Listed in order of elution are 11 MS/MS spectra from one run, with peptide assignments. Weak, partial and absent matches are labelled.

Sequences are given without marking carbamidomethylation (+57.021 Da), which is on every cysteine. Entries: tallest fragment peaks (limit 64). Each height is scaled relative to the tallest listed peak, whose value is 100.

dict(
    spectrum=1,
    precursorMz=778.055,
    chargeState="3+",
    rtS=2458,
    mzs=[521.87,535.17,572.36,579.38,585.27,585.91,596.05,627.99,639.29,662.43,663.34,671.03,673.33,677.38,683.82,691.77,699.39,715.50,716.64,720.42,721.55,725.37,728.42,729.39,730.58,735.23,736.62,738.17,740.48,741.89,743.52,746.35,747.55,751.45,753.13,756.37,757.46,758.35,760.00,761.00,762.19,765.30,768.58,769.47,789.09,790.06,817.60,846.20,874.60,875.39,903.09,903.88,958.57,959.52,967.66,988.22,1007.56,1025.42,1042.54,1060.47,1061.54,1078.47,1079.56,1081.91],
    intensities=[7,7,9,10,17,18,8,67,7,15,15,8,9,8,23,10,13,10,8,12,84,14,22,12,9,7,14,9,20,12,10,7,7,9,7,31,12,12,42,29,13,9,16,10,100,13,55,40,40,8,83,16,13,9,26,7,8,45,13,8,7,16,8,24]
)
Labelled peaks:
y5	572.36
y11	1042.54
y11^2	521.87
y13^2	627.99
y15^2	691.77
y16^2	740.48
y17^2	789.09
y18^2	817.60
y19^2	846.20
y20^2	874.60
y21^2	903.09
y23^2	1025.42
y24^3	721.55
b6	585.27
b8	699.39
b9	756.37
b12	1007.56
b13	1078.47
y7-NH3	725.37
b14-H2O^2 or y12^2	579.38
b9+i	757.46
b13+i	1079.56
ID: AVLDEGGGGPPGAPN[+0.9840]GGDAAVATRPK, 95%
Formula: C98H158N30O36
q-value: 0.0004

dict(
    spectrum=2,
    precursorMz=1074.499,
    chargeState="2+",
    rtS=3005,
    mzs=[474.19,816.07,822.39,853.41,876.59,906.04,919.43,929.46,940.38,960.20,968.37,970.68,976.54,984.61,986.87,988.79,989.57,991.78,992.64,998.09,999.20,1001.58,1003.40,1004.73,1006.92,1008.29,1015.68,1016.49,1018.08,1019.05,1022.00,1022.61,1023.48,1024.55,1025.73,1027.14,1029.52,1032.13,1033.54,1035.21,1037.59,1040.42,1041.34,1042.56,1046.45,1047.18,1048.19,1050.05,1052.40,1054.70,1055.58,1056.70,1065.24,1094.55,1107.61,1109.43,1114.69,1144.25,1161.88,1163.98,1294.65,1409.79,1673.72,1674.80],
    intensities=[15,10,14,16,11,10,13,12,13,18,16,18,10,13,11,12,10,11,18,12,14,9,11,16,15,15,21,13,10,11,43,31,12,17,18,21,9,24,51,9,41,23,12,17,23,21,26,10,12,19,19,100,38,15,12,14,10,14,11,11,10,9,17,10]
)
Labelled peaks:
y4	474.19
y9	1094.55
y11	1294.65
b7	853.41
b8	940.38
b14	1673.72
precursor-H2O^2	1065.24
b14+i	1674.80
ID: HNTEIEESLTEYQVPSDR with an M+1 precursor, 65%

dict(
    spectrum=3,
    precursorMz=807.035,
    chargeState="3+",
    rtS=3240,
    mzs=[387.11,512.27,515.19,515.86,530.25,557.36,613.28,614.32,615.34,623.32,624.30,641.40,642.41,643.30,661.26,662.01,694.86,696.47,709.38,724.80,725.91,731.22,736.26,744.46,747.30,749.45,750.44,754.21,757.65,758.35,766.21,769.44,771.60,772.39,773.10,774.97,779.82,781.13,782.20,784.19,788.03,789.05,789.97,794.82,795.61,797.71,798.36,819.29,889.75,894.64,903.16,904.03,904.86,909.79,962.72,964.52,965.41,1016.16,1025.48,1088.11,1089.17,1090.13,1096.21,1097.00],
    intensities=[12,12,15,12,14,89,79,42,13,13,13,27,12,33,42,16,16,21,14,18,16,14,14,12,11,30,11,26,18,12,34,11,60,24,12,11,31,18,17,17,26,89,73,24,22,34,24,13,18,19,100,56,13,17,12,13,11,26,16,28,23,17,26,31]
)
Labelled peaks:
y3	387.11
y5	613.28
y18^2	1096.21
b5	557.36
b12^2	709.38
b15^2	903.16
b17^2	1016.16
y5+i	614.32
ID: IIQDSEIMKEDDSNWPEPDR with an M+2 precursor, 30%

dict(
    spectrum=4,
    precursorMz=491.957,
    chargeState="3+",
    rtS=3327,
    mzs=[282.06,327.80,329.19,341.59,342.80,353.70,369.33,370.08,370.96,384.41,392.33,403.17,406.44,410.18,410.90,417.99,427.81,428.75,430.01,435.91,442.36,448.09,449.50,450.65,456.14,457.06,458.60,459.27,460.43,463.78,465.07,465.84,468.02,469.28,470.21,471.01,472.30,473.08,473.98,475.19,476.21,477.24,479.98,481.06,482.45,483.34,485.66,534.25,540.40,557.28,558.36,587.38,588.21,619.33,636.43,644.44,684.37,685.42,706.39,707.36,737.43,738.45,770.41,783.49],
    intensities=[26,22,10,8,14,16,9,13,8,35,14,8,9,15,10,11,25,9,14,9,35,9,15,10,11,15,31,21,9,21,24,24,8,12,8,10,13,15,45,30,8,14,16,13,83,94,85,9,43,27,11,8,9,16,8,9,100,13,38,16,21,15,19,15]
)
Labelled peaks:
y5	619.33
y6	706.39
y6^2	353.70
y8^2	458.60
b5	557.28
b6^2	327.80
b7^2	384.41
b8^2	427.81
b4 or y7^2	410.18
precursor-H2O^3	485.66
b5+i	558.36
y6+i	707.36
ID: KPSPFPLSPYLVK with an M+1 precursor, 90%
Formula: C73H113N15O17
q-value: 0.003

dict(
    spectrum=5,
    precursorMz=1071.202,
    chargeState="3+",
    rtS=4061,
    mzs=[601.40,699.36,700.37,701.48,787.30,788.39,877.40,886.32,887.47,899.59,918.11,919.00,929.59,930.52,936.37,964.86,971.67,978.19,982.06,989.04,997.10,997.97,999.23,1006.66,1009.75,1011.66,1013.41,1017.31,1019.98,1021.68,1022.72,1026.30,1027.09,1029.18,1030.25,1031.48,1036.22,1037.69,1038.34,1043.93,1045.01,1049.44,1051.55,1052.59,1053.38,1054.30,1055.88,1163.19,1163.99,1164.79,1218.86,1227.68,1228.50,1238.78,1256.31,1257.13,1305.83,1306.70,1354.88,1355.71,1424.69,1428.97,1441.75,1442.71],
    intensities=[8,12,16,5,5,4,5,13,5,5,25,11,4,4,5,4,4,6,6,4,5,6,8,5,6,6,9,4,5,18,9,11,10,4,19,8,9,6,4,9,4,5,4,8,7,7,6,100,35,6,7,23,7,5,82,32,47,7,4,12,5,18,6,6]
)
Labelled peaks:
y19^2	1006.66
y22^2	1163.19
y23^2	1227.68
y24^2	1256.31
y25^2	1305.83
y27^2	1428.97
b6	601.40
b7	700.37
b9	886.32
b7+i	701.48
b9+i	887.47
ID: LAAVFVVGEPTDDDASEEQVVLVSHGGTVNR with an M+1 precursor, 60%

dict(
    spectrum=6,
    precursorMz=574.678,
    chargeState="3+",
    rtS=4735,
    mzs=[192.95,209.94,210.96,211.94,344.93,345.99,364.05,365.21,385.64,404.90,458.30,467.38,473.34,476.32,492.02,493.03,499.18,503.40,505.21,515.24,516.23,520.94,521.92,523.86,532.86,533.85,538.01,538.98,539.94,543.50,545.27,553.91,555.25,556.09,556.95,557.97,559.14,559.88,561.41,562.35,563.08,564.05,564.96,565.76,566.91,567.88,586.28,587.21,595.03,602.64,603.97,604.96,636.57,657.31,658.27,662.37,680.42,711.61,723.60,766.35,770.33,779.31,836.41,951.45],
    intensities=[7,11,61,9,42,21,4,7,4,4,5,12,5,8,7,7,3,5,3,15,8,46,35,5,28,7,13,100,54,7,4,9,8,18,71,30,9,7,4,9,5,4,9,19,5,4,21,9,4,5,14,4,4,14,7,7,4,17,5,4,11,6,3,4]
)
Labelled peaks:
y5	515.24
y6	586.28
y7	657.31
y8	770.33
y11^2	520.94
y15^2	711.61
b7	680.42
b8	779.31
b10	951.45
b10^2	476.32
b11^2	532.86
b13^2	603.97
b7-H2O	662.37
b10-H2O^2	467.38
y6+i	587.21
y7+i	658.27
ID: EGIPIGIVTAIAAPASIK with an M+1 precursor, 90%
Formula: C79H137N19O23
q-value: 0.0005

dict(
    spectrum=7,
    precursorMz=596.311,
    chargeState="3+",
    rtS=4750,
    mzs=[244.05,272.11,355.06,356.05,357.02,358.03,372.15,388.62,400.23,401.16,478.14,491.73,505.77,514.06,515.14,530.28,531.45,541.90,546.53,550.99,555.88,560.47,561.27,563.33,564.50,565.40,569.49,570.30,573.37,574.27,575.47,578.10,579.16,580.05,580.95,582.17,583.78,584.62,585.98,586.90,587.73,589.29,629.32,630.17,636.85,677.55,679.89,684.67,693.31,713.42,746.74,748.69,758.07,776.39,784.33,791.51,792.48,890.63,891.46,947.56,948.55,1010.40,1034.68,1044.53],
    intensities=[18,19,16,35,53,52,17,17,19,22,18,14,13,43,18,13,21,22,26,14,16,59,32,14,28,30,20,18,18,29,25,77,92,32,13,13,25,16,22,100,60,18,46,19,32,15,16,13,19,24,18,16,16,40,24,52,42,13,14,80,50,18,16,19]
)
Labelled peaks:
y2	272.11
y3	401.16
y4	514.06
y5	629.32
y6	776.39
y9^2	546.53
b5	582.17
b9	1010.40
b9^2	505.77
b10^2	579.16
b11^2	636.85
b12^2	693.31
b13^2	758.07
y4+i	515.14
y5+i	630.17
ID: FSLPHITDVFDLEPR with an M+1 precursor, 99%
Formula: C83H124N20O24
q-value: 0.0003

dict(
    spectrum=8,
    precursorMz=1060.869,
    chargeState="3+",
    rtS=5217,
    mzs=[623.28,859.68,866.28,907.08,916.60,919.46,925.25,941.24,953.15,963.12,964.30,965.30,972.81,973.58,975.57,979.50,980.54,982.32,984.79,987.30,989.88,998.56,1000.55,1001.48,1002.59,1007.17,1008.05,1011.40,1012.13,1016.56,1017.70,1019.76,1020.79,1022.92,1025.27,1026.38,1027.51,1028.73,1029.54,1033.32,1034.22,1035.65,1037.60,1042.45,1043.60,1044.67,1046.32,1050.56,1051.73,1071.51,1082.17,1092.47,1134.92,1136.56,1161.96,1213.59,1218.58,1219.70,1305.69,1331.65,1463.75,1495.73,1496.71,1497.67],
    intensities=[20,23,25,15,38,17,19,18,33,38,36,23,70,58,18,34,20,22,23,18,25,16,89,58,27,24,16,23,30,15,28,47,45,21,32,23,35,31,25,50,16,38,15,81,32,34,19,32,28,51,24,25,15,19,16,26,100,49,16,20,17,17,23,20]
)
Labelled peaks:
y10	1000.55
y11	1071.51
y12	1218.58
y13	1331.65
y17^2	859.68
y18^2	941.24
y19^2	984.79
y20^2	1042.45
y21^2	1092.47
y25^2	1305.69
b11	1213.59
b13	1463.75
b9-H2O	979.50
b17-H2O^2	916.60
b20-H2O^2	1082.17
b18^2 or y10-H2O	982.32
b9-H2O+i	980.54
y10+i	1001.48
y12+i	1219.70
ID: VETQINAQLTDSYN[+0.9840]GLTIFAPTDAAIDGLK, 85%
Formula: C140H222N34O50
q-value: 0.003

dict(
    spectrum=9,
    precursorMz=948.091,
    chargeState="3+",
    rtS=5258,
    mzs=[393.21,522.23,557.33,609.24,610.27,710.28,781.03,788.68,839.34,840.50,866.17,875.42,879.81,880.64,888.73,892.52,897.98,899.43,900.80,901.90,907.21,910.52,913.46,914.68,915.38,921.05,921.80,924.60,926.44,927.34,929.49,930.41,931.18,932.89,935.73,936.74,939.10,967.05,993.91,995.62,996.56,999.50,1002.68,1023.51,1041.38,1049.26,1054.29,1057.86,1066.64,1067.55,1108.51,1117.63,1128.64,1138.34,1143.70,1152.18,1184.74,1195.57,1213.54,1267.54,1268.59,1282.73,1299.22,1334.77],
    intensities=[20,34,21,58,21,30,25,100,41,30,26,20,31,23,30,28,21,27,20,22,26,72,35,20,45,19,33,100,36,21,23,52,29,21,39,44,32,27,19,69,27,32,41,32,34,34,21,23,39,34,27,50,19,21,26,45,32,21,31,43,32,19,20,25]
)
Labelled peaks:
y3	393.21
y4	522.23
y6	710.28
y7	839.34
y9	1023.51
y17^2	930.41
b8	926.44
b10	1054.29
b18^2	967.05
b19^2	1002.68
b24^2	1299.22
b25^2	1334.77
b22-H2O^2	1152.18
y5 or b5	609.24
b17^2 or y8	910.52
b21-H2O^2 or y21-H2O^2	1108.51
y21^2 or b21^2	1117.63
b8+i	927.34
ID: VSCYVSDDGAAMLSFESLAETSEFAR, 55%; else VSCYVSDDGAAM[+15.9949]LTFDALAETSEFAR, 35%

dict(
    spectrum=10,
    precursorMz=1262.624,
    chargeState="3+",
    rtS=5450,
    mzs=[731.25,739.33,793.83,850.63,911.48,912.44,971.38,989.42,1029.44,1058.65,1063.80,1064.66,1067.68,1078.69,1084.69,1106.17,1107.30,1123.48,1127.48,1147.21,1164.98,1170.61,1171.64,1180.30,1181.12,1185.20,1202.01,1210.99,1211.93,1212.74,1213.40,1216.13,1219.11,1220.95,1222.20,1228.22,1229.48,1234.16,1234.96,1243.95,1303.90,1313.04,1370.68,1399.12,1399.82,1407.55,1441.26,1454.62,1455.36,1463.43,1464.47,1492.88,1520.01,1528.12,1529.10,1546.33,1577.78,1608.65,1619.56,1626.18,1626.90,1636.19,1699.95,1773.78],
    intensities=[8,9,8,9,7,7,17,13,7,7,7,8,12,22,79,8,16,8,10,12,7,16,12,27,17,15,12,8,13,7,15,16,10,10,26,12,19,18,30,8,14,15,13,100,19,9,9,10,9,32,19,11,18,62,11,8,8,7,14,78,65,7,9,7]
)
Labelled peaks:
y7	739.33
y9	911.48
y11	1123.48
y15^2	793.83
y16	1699.95
y26^2	1313.04
y27^2	1370.68
y28^2	1399.12
y29^2	1463.43
y30^2	1528.12
y31^2	1577.78
y32^2	1626.18
y32^3	1084.69
y33^3	1127.48
b6	731.25
b8	989.42
b16	1773.78
y26-H2O^2	1303.90
y16^2 or y25-H2O^3	850.63
b8-H2O or y19^2	971.38
y23^2 or y34^3	1170.61
ID: EFEEPVEEGDGNIQSLALGALDNSFLVGDSGIHVVK with an M+1 precursor, 75%; else EFEEPVEEGDGN[+0.9840]IQSLALGALDNSFLVGDSGIHVVK, 10%

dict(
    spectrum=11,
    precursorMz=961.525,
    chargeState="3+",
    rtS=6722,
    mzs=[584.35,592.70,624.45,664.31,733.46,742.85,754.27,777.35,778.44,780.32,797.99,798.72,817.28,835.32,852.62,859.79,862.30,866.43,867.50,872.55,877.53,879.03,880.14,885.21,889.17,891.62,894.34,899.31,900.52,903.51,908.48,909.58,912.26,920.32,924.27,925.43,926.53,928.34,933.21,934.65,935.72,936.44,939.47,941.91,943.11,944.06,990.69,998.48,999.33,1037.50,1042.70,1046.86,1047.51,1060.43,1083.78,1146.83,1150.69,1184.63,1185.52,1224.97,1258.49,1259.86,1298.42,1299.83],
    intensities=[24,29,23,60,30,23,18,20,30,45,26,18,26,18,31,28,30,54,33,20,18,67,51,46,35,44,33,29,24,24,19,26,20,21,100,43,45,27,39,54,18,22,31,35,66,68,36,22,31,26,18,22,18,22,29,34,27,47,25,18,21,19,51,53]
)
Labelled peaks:
y6	733.46
y8	903.51
y11	1184.63
y17^2	899.31
b5	584.35
b14^2	742.85
b17-H2O^2	889.17
y11+i	1185.52
ID: EEVLLTSPDTLLATLTPALVAEANMLR with an M+1 precursor, 45%; else LTGLEQFNGKLFPSSILLGSKDYQVK, 15%

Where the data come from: Enzymatic digestion was performed using trypsin. Fragmentation type: CID. Fragment masses are of low resolution, good to about 0.5 m/z.